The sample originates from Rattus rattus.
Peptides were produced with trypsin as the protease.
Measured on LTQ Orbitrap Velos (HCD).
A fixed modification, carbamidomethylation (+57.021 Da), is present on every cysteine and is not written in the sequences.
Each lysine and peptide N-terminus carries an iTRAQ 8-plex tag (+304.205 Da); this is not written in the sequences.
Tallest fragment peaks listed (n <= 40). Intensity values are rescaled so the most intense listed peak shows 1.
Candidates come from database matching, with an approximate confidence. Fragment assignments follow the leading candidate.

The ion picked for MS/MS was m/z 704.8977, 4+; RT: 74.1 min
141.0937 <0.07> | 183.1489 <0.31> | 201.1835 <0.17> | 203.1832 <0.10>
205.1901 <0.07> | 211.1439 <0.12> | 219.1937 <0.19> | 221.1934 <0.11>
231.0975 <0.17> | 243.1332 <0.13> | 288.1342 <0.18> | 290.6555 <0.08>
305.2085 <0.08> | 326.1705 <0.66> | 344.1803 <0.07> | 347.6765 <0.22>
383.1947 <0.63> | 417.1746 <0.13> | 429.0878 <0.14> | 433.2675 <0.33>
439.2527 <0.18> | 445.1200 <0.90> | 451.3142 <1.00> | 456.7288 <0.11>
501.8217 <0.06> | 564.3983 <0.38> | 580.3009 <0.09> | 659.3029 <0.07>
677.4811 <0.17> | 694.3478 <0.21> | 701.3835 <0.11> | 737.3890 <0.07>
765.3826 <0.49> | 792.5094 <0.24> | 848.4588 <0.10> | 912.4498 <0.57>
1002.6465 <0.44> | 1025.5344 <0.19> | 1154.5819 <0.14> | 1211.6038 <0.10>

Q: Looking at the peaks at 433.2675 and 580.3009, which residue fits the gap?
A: Peak-to-peak difference 147.0334; matches methionine (M) with oxidation, residue mass 147.0354.

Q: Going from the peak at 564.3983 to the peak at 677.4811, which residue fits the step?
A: The step is 113.0828; leucine or isoleucine (L/I) has residue mass 113.0841 and matches it.

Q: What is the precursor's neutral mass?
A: 2815.562 Da. Working: subtract the proton mass 1.00728 from the m/z, then multiply by 4.

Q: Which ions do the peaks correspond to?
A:
internal-LP-CO 183.1489
internal-LP 211.1439
internal-TE 231.0975
internal-LE 243.1332
cleaved tag 305.2085
internal-PID 326.1705
internal-TEL 344.1803
b_1+ 433.2675
internal-LPID 439.2527
y_1+ 451.3142
y_6++ 501.8217
y_2+ 564.3983
b_2+ 580.3009
y_3+ 677.4811
b_3+ 694.3478
b_4-CH4SO+ 701.3835
a_4+ 737.3890
b_4+ 765.3826
y_4+ 792.5094
b_5-CH4SO+ 848.4588
b_5+ 912.4498
y_6+ 1002.6465
b_6+ 1025.5344
b_7+ 1154.5819
b_8+ 1211.6038

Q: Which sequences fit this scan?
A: QM[Oxidation]NAFLEGFTELLPIDLIK - high, 99%

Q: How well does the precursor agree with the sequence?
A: Theory gives m/z 704.8987; the error is then -1.4 ppm.